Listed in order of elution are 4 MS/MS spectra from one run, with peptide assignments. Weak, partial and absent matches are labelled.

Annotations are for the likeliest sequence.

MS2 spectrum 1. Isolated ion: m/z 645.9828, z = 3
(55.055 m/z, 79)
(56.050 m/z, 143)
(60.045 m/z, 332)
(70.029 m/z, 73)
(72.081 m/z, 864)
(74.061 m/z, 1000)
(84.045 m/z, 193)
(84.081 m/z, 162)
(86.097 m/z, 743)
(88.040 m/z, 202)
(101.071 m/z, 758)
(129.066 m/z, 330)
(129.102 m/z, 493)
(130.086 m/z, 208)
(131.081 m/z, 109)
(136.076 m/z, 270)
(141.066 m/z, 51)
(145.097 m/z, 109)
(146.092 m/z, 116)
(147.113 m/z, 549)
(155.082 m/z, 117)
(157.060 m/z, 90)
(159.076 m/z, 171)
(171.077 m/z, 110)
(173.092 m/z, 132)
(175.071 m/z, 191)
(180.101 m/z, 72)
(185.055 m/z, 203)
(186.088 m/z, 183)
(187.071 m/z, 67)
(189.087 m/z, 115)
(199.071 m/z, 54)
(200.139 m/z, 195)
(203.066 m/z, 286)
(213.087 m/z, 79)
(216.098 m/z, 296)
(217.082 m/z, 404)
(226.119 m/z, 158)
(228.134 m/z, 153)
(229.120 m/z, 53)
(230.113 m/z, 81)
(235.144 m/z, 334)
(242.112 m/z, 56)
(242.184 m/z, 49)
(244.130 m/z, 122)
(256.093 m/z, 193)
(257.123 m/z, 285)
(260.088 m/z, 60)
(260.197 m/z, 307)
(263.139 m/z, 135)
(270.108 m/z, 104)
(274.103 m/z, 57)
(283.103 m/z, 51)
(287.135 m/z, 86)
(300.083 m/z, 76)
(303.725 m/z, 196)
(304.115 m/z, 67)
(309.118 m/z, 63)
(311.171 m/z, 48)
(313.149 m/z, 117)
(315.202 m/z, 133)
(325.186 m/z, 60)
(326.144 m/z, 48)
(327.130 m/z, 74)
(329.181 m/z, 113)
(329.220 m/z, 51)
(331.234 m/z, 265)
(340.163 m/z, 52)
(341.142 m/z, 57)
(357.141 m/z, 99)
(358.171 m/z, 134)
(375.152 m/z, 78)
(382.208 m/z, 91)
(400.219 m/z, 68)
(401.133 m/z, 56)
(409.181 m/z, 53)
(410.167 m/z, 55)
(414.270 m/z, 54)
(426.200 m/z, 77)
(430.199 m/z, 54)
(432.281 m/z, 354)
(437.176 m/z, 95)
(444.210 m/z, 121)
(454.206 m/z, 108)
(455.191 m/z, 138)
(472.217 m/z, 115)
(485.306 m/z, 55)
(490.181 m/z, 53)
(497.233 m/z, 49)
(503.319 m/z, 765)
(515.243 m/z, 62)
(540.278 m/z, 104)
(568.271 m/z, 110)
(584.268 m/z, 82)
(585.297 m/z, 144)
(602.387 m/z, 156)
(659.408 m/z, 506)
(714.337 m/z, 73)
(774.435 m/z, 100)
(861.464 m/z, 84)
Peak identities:
| m/z | ion |
|---|---|
| 147.113 | y1 +K |
| 74.061 | y1(2+) |
| 260.197 | y2 +L |
| 331.234 | y3 +A |
| 432.281 | y4 +T |
| 503.319 | y5 +A |
| 602.387 | y6 +V |
| 659.408 | y7 +G |
| 774.435 | y8 +D |
| 861.464 | y9 +S |
| 129.066 | b2 +AG |
| 257.123 | b3 +Q |
| 358.171 | b4 +T |
| 472.217 | b5 +N |
| 585.297 | b6 +I |
| 129.102 | y1-H2O |
| 130.086 | y1-NH3 |
| 242.184 | y2-H2O |
| 414.270 | y4-H2O |
| 485.306 | y5-H2O |
| 340.163 | b4-H2O |
| 341.142 | b4-NH3 |
| 454.206 | b5-H2O |
| 455.191 | b5-NH3 |
| 568.271 | b6-NH3 |
| 101.071 | a2 |
| 131.081 | internal-SA-CO |
| 141.066 | internal-SA-H2O |
| 145.097 | internal-AT-CO |
| 155.082 | internal-AT-H2O |
| 159.076 | internal-SA |
| 173.092 | internal-AT |
| 175.071 | internal-DS-CO |
| 185.055 | internal-DS-H2O |
| 186.088 | internal-GQ |
| 189.087 | internal-TD-CO |
| 199.071 | internal-TD-H2O |
| 200.139 | internal-NI-CO |
| 203.066 | internal-DS |
| 216.098 | internal-TN |
| 217.082 | internal-TD |
| 226.119 | internal-ATA-H2O |
| 228.134 | internal-NI |
| 229.120 | internal-ID |
| 230.113 | internal-QT |
| 244.130 | internal-ATA |
| 256.093 | internal-DSA-H2O |
| 260.088 | internal-SDG |
| 274.103 | internal-DSA |
| 287.135 | internal-GQT |
| 304.115 | internal-TDS |
| 311.171 | internal-TNI-H2O |
| 329.181 | internal-TNI |
| 375.152 | internal-DSAT |
| 444.210 | internal-TNID |
| 60.045 | immonium S |
| 72.081 | immonium V |
| 84.045 | immonium Q-NH3 |
| 84.081 | immonium K-NH3 |
| 86.097 | immonium L/I |
| 88.040 | immonium D |
Peptide call: AGQTNIDSATDSDGVATALK selected as M+1
Match confidence: 0.99
Not ruled out: n/a
Modified residues: none
Explained intensity: 79%
Bonds covered: 14 of 19

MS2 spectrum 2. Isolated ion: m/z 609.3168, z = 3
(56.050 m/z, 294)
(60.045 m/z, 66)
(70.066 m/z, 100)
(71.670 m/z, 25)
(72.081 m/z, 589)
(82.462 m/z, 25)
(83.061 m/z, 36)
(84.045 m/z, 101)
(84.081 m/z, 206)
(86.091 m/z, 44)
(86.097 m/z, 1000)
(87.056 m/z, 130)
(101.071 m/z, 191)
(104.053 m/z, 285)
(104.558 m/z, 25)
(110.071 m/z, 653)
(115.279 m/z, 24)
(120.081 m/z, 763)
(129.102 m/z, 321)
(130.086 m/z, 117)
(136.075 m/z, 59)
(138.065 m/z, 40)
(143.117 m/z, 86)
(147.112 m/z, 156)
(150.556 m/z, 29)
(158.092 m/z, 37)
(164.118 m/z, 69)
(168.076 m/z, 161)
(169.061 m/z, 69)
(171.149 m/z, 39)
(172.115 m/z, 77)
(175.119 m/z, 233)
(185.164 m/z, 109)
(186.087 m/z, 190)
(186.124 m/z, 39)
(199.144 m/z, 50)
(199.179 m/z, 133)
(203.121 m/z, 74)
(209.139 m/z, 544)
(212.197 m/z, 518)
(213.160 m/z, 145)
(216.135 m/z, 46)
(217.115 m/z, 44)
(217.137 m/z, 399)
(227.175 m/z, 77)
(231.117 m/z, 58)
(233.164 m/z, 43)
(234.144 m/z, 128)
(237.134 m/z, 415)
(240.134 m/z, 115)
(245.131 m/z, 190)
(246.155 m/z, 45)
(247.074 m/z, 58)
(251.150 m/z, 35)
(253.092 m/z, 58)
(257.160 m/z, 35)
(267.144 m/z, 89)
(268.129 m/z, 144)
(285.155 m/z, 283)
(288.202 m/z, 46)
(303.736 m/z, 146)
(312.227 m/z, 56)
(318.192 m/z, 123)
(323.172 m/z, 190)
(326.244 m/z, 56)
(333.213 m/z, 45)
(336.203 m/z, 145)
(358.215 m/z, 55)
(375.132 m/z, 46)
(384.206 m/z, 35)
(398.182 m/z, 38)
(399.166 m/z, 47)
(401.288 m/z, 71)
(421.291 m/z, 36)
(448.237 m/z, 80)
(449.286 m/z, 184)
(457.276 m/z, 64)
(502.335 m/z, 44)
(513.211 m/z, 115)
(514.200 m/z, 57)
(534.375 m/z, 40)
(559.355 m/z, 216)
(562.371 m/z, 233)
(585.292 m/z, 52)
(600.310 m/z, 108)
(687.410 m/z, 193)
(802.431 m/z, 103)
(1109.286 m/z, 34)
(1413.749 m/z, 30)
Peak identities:
| m/z | ion |
|---|---|
| 147.112 | y1 +K |
| 234.144 | y2 +S |
| 333.213 | y3 +V |
| 448.237 | y4 +D |
| 585.292 | y5 +H |
| 237.134 | b2 +HV |
| 336.203 | b3 +V |
| 449.286 | b4 +L |
| 562.371 | b5 +L |
| 129.102 | y1-H2O |
| 130.086 | y1-NH3 |
| 216.135 | y2-H2O |
| 217.115 | y2-NH3 |
| 318.192 | b3-H2O |
| 209.139 | a2 |
| 421.291 | a4 |
| 534.375 | a5 |
| 171.149 | internal-VV-CO |
| 185.164 | internal-VL-CO |
| 199.144 | internal-VV |
| 199.179 | internal-LL-CO |
| 213.160 | internal-VL |
| 227.175 | internal-LL |
| 253.092 | internal-HD |
| 312.227 | internal-VVL |
| 326.244 | internal-VLL |
| 60.045 | immonium S |
| 72.081 | immonium V |
| 84.045 | immonium E-H2O |
| 84.081 | immonium K-NH3 |
| 86.097 | immonium L/I |
| 87.056 | immonium N |
| 110.071 | immonium H |
| 120.081 | immonium F |
Peptide call: HVVLLFGGNSSEHDVSK selected as M+1
Match confidence: 0.98
Not ruled out: n/a
Modified residues: none
Explained intensity: 54%
Bonds covered: 9 of 16

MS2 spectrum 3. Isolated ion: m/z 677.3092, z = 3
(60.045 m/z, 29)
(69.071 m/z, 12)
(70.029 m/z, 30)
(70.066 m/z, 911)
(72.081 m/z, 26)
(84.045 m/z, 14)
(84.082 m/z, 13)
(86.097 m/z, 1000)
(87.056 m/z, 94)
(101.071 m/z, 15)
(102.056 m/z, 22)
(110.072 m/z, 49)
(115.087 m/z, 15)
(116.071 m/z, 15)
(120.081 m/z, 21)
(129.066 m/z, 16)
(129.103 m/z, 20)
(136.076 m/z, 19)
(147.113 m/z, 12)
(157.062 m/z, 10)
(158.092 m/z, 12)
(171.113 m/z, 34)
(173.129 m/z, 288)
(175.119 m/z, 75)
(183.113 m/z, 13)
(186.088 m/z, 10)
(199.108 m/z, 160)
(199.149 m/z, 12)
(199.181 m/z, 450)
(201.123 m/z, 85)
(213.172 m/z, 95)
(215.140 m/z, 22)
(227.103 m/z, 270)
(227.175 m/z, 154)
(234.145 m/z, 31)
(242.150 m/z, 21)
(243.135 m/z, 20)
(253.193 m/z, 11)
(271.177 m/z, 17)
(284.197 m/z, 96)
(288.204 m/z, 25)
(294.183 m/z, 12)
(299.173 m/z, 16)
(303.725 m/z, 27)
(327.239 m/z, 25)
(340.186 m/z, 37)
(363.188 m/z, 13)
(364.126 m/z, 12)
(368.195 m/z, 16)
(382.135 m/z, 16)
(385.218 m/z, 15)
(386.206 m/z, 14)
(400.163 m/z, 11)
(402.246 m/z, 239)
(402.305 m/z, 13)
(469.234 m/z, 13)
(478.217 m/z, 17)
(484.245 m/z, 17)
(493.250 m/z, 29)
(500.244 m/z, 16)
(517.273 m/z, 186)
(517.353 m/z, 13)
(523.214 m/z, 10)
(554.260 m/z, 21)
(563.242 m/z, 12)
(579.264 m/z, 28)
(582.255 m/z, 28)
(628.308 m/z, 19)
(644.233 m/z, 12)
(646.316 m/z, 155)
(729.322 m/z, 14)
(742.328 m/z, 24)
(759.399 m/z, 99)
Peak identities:
| m/z | ion |
|---|---|
| 175.119 | y1 +R |
| 288.204 | y2 +L |
| 402.246 | y3 +N |
| 517.273 | y4 +N(+0.98) |
| 646.316 | y5 +E |
| 759.399 | y6 +L |
| 493.250 | y8(2+) +PE |
| 201.123 | b2 +SI |
| 582.255 | b5 +EDH |
| 729.322 | b6 +F |
| 523.214 | b9(2+) +DSN |
| 158.092 | y1-NH3 |
| 271.177 | y2-NH3 |
| 385.218 | y3-NH3 |
| 500.244 | y4-NH3 |
| 628.308 | y5-H2O |
| 484.245 | y8-H2O(2+) |
| 183.113 | b2-H2O |
| 60.045 | a1 |
| 173.129 | a2 |
| 554.260 | a5 |
| 199.108 | internal-PE-CO |
| 215.140 | internal-IE-CO |
| 227.103 | internal-PE |
| 243.135 | internal-IE |
| 340.186 | internal-PEL |
| 364.126 | internal-EDH-H2O |
| 382.135 | internal-EDH |
| 400.163 | internal-DHF |
| 70.066 | immonium P |
| 84.045 | immonium E-H2O |
| 86.097 | immonium L/I |
| 87.056 | immonium N |
| 102.056 | immonium E |
| 110.072 | immonium H |
| 120.081 | immonium F |
Peptide call: SIEDHFDSNPELEN(+0.98)NLR
Match confidence: 0.95
Not ruled out: n/a
Modified residues: deamidation on N14
Explained intensity: 75%
Bonds covered: 10 of 16

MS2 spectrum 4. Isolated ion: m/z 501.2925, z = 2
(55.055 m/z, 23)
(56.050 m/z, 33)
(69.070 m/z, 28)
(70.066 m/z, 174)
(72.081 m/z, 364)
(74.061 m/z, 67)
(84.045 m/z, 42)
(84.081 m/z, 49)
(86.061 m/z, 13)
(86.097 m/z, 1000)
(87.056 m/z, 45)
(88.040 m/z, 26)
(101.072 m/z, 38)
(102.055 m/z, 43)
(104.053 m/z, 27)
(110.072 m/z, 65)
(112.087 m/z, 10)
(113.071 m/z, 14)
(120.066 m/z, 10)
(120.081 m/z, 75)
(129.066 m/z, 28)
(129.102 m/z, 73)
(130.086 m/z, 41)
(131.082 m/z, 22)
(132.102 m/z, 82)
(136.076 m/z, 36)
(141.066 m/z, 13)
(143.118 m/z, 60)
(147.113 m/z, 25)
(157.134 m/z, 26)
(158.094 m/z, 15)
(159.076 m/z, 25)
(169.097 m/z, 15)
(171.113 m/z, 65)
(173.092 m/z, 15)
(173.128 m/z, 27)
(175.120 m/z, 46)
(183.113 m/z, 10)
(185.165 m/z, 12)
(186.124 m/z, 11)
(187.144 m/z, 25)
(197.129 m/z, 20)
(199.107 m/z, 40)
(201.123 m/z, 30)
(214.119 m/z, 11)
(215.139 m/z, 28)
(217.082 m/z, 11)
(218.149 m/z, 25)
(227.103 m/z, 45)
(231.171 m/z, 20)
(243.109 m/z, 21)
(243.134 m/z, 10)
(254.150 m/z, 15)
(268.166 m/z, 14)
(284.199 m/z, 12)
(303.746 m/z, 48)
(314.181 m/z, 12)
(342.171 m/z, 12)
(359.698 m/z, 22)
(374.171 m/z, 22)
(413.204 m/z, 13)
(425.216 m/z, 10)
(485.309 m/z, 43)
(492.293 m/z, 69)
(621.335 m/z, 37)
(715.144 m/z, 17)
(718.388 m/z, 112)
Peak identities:
| m/z | ion |
|---|---|
| 175.120 | y1 +R |
| 492.293 | y4 +FIG |
| 621.335 | y5 +E |
| 718.388 | y6 +P |
| 359.698 | y6(2+) |
| 171.113 | b2 +GL |
| 284.199 | b3 +I |
| 158.094 | y1-NH3 |
| 143.118 | a2 |
| 199.107 | internal-PE-CO |
| 227.103 | internal-PE |
| 374.171 | internal-PEF |
| 70.066 | immonium P |
| 84.045 | immonium E-H2O |
| 86.097 | immonium L/I |
| 102.055 | immonium E |
| 112.087 | immonium R-NH3 |
| 120.081 | immonium F |
Peptide call: GLIPEFIGR
Match confidence: 0.45
Not ruled out: n/a

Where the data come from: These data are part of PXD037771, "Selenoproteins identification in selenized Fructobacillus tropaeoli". The sample comes from Fructobacillus tropaeoli. Conditions of this sample: strain: CRL 2034; material: cell-free extract; medium: MRSf; time: 24 h growth; extract: size-exclusion chromatography selenium peak fraction, trypsin digest. The peptides result from digestion with trypsin. Recorded with HCD fragmentation (instrument: Q Exactive HF).